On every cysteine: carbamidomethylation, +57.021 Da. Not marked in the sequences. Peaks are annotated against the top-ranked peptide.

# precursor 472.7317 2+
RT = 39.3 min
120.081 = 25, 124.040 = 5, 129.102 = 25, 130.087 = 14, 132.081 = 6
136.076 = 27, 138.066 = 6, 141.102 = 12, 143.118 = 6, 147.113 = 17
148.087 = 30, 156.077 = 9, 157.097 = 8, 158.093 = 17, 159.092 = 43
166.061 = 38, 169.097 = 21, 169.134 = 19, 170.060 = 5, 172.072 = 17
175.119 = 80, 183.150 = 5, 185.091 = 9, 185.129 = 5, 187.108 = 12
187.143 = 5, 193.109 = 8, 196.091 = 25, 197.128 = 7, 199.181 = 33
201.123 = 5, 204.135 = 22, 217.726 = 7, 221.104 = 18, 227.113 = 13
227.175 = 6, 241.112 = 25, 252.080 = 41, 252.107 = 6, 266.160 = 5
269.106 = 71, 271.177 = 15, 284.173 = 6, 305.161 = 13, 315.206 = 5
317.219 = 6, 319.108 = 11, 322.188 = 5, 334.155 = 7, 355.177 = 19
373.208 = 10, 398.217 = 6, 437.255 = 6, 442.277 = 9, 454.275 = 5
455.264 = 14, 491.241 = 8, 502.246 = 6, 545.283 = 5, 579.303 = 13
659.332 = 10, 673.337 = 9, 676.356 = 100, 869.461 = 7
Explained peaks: 676.356 (y5) | 175.119 (y1) | 269.106 (b2) | 159.092 (imm(W)) | 241.112 (a2) | 120.081 (imm(F)) | 355.177 (internal-PAW) | 158.093 (y1-NH3) | 305.161 (y2-NH3) | 579.303 (y4) | 659.332 (y5-NH3) | 491.241 (y3-NH3) | 502.246 (internal-PAWF) | 322.188 (y2)
Putative peptide: MHPAWFR (near certain, 98%)
Mods: none; Molecular formula: C45H61N13O8S; Theoretical neutral mass: 943.4487 Da; Intensity explained: 41%; Cleavages seen: 4 of 6; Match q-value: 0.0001; Source protein: NADH-quinone oxidoreductase subunit C/D (nuoC, B4EZC8); Position in protein: 357-363; Residues whose order the peaks leave open: M1-H2, A4-W5

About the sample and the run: The study's record names Candida albicans and Proteus mirabilis HI4320. Sample details: strain: HI4320; medium: KBM cell culture medium; treatment: none (unconditioned medium); time: 5 h. Enzyme: trypsin. Acquisition was done on Q Exactive HF.